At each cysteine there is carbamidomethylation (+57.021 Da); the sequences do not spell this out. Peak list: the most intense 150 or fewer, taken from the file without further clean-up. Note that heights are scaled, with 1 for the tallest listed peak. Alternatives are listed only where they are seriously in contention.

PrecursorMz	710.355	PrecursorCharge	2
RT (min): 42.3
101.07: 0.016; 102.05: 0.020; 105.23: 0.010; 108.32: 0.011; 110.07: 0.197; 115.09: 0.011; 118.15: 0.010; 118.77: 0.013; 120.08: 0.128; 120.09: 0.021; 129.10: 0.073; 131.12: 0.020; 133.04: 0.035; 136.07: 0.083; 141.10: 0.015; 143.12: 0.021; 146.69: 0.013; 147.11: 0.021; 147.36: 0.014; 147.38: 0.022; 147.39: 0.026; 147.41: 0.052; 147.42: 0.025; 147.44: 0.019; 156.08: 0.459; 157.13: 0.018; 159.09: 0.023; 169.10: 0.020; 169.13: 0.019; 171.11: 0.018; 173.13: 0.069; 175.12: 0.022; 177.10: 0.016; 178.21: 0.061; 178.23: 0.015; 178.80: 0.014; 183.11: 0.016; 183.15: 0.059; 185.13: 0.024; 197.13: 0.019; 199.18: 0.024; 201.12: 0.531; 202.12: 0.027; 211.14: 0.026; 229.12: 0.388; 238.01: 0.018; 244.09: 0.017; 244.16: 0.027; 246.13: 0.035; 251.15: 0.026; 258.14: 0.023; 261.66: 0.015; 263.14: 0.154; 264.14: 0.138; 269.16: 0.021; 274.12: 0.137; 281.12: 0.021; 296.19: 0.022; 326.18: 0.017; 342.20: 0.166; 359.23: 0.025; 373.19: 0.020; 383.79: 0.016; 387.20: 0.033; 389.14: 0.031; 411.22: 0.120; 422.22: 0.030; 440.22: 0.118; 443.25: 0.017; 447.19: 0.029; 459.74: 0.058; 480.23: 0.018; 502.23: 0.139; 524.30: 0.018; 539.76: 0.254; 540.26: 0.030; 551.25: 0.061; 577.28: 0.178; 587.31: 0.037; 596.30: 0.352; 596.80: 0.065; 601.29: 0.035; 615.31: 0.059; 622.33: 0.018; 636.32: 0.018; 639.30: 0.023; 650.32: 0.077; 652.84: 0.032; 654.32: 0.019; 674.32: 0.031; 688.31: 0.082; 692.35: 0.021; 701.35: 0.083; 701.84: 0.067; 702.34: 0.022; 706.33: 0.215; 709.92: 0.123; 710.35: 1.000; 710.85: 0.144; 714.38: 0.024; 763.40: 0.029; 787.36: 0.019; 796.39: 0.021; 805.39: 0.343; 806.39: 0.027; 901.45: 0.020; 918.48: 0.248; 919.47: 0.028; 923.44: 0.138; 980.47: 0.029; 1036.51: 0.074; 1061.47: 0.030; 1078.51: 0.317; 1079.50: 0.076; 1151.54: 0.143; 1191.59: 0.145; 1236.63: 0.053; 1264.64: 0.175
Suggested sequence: DILCLVEHNGIH - secure, 99%
PTMs: only the fixed ones
Elemental formula: C61H98N18O19S
Monoisotopic mass: 1418.6976 Da
Intensity explained: 72%
Bond coverage: 11 of 11
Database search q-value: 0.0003
Observed mass: 1418.695 Da
Peptide ends: one end was not made by the enzyme
Peak identities: 710.35 is precursor^2; 201.12 is a2; 156.08 is y1; 229.12 is b2; 596.30 is y10^2; 805.39 is y7; 1078.51 is y9; 539.76 is y9^2; 918.48 is y8; 706.33 is y6; 110.07 is Imm-H; 577.28 is y5; 1264.64 is b11; 342.20 is b3; 1191.59 is y10; 710.85 is precursor^2 iso1; 1151.54 is b10; 502.23 is b4; 274.12 is LC internal; 440.22 is y4; 701.35 is precursor-H2O^2; 688.31 is y6-H2O; 1079.50 is y9 iso1; 701.84 is precursor-NH3^2; 596.80 is y10^2 iso1; 615.31 is b5; 459.74 is y8^2; 1236.63 is a11; 133.04 is Imm-C(cam); 246.13 is LC-CO internal; 387.20 is ILC internal; 652.84 is y11^2; 540.26 is y9^2 iso1; 422.22 is y4-H2O; 919.47 is y8 iso1; 806.39 is y7 iso1; 202.12 is a2 iso1; 251.15 is y2-H2O; 714.38 is b6; 702.34 is precursor-NH3^2 iso1; 269.16 is y2; 143.12 is GI-CO internal; 373.19 is CLV internal; 901.45 is y8-NH3; 102.05 is Imm-E; 171.11 is GI internal; 326.18 is y3

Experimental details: Experimental condition: run type: standard; material: synthetic tryptic peptide pool. Instrument: Orbitrap Fusion ETD, HCD. No biological sample was used; the peptides were synthesised.